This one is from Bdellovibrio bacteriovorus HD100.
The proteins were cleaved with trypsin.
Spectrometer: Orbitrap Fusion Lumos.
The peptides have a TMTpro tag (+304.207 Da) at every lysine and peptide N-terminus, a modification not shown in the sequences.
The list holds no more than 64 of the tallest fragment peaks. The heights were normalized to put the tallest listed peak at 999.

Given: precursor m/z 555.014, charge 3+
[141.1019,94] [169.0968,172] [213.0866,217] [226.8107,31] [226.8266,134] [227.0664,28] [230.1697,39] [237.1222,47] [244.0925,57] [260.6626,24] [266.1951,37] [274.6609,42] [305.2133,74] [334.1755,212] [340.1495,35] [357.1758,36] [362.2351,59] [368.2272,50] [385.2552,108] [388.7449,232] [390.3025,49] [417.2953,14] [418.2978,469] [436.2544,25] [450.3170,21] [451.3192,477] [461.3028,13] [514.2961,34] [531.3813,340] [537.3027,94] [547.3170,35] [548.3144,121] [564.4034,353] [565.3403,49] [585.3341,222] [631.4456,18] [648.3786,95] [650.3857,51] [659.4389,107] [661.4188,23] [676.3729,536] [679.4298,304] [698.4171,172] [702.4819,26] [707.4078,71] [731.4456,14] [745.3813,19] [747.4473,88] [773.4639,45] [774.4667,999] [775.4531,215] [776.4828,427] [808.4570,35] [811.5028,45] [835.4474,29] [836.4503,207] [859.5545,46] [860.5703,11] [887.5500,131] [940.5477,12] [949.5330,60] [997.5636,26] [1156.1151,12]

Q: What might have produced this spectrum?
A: LLQDLPDLK [confident]

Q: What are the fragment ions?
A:
mz,ion
451.3192,y1
564.4034,y2
679.4298,y3
776.4828,y4
388.7449,y4++
418.2978,b1
531.3813,b2
659.4389,b3
774.4667,b4
887.5500,b5
661.4188,y3-H2O
390.3025,a1
631.4456,a3
859.5545,a5
213.0866,internal PD
244.0925,internal QD
357.1758,internal LQD
305.2133,intact tag

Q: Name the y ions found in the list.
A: y1, y2, y3 and y4.

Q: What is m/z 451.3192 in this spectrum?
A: The peak at m/z 451.3192 is assigned to y1, which represents the last residue (K), charge 1+.